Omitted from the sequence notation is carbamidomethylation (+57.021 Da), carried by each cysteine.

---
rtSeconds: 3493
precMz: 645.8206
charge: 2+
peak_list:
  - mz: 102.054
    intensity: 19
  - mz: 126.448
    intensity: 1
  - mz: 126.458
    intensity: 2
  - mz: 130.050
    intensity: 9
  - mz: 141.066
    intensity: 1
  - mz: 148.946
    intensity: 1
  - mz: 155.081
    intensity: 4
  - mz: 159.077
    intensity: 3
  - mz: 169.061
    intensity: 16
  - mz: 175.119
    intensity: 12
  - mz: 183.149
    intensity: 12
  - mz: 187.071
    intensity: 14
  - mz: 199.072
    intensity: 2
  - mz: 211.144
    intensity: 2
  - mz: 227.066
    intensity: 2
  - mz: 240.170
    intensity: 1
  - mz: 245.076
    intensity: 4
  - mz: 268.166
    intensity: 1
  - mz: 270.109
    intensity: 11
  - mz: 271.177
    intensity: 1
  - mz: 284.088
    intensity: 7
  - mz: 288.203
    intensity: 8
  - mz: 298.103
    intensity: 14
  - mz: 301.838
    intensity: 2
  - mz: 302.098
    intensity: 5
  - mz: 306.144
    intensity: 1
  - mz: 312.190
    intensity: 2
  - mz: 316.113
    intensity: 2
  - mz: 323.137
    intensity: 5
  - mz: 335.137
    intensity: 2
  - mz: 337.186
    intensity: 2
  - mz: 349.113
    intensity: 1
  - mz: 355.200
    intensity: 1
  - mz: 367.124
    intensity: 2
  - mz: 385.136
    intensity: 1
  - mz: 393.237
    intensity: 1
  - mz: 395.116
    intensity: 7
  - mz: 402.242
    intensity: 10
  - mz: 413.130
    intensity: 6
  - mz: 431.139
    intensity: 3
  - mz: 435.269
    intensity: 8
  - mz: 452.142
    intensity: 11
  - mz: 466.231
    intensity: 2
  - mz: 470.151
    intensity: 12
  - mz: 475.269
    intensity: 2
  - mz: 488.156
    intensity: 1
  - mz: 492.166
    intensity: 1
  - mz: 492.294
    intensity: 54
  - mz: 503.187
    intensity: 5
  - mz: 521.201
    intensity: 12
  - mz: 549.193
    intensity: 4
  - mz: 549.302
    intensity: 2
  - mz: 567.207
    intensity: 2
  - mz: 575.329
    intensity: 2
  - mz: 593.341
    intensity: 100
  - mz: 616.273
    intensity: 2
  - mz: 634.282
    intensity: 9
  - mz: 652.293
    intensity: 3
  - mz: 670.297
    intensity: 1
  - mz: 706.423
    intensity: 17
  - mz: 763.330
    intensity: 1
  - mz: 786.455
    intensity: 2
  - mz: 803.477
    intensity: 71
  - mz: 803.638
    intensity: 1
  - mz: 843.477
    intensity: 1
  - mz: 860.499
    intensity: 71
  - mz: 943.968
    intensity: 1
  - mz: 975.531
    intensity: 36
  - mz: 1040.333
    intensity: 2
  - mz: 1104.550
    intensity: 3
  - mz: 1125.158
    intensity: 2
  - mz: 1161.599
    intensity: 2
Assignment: EGEDGPITGFLR 0.99
Monoisotopic mass: 1289.6252 Da
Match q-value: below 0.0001
Peaks accounted for: 102.054 [a1] | 155.081 [internal GP] | 159.077 [a2] | 169.061 [b2-H2O] | 175.119 [y1] | 183.149 [internal PI-CO] | 187.071 [b2] | 211.144 [internal PI] | 227.066 [internal ED-H2O] | 245.076 [internal ED] | 268.166 [internal GPI] | 270.109 [internal DGP] | 271.177 [y2-NH3] | 284.088 [internal GED-H2O] | 288.203 [y2] | 298.103 [b3-H2O] | 302.098 [internal GED] | 306.144 [internal TGF] | 312.190 [internal PIT] | 316.113 [b3] | 393.237 [y7-H2O++] | 402.242 [y7++] | 413.130 [b4-H2O] | 431.139 [b4] | 435.269 [y3] | 470.151 [b5-H2O] | 475.269 [y4-NH3] | 488.156 [b5] | 492.294 [y4] | 567.207 [b6-H2O] | 575.329 [y5-H2O] | 593.341 [y5] | 706.423 [y6] | 786.455 [y7-NH3] | 803.477 [y7] | 843.477 [y8-NH3] | 860.499 [y8] | 975.531 [y9] | 1161.599 [y11]

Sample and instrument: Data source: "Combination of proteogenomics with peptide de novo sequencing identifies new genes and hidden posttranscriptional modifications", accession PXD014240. The material is from Sordaria macrospora. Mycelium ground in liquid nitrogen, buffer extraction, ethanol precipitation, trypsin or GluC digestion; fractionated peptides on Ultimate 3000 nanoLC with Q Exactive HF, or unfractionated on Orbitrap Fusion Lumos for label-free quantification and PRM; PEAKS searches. Sample details: strain: R19027 (wild type); genotype: wild type; genome: PRJNA391581; material: mycelium; time: 7 days; medium: BMM liquid medium; method: trypsin digestion, pH 8. Protease for the digest: trypsin.